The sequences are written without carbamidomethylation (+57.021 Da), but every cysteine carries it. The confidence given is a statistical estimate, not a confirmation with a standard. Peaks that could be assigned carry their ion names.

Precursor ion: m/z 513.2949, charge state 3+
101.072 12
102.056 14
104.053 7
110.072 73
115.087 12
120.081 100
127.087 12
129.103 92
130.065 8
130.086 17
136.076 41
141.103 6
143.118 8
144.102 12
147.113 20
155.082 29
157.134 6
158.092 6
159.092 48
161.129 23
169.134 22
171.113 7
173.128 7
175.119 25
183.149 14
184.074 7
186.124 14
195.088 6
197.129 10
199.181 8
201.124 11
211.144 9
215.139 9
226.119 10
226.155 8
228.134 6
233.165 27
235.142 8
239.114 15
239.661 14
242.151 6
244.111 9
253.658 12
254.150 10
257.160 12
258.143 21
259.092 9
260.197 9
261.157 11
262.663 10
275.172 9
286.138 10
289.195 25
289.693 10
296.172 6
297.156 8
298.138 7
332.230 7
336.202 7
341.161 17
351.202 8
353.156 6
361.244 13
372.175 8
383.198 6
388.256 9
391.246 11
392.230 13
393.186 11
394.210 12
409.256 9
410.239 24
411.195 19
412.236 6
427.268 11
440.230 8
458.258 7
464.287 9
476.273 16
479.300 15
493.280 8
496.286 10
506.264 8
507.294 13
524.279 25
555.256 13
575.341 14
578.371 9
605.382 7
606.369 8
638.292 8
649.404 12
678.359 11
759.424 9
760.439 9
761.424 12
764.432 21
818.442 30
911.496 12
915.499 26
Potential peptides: none found

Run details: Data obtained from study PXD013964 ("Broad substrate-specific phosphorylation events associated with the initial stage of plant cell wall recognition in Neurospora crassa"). The sample was prepared from Neurospora crassa. Conditions of this sample: strain: FGSC 2489; genotype: wild type; medium: Vogel's salts, pre-grown on 2% sucrose; treatment: D-galacturonic acid + L-rhamnose; dose: 1 mM each; time: 2 minute. Protease for the digest: trypsin. The spectra were recorded on Q Exactive.